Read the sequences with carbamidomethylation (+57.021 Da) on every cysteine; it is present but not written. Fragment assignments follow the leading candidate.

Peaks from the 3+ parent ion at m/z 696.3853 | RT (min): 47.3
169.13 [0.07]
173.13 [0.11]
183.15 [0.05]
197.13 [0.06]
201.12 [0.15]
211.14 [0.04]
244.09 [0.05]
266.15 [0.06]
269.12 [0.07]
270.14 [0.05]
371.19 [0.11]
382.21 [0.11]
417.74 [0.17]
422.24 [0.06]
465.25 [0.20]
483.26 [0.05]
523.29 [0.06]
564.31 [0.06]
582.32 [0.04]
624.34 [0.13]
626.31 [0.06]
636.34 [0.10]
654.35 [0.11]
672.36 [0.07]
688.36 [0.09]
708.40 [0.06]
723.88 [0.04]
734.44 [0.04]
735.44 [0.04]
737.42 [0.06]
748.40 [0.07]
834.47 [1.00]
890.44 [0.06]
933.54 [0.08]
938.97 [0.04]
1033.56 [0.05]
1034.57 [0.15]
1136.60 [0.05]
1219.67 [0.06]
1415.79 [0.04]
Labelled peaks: 169.13 = VP-CO internal | 173.13 = a2 | 183.15 = PL-CO internal | 197.13 = VP internal | 201.12 = b2 | 211.14 = PL internal | 270.14 = b3-H2O | 371.19 = b4-H2O | 382.21 = PVGQ internal | 417.74 = y7²⁺ | 422.24 = y3 | 483.26 = PVGQT internal | 523.29 = y4 | 582.32 = PVGQTV internal | 624.34 = y5 | 654.35 = b7-H2O | 672.36 = b7 | 688.36 = PLTTFQ internal | 708.40 = y13²⁺ | 737.42 = y6 | 834.47 = y7 | 933.54 = y8 | 1136.60 = b12-H2O | 1219.67 = y11 | 1415.79 = y13
Ranked matches: {"VTSTPSVPVGQTVPLTTFQK": "firm, 99%"}
Modified residues: none
Theoretical neutral mass: 2086.1310 Da
Bond coverage: 9 of 19
Protein's organism: Synechocystis sp.

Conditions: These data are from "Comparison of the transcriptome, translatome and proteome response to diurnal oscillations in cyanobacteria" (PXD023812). Sample source (organism): Synechocystis sp. PCC 6803 substr. GT-I. Sample details: strain: PCC 6803 substrain GT-I; material: cells; medium: BG-11; setting: turbidostat photobioreactor, artificial day-night light regime, 7% CO2. Peptides were generated by digestion with trypsin. Acquired on Q Exactive HF with HCD.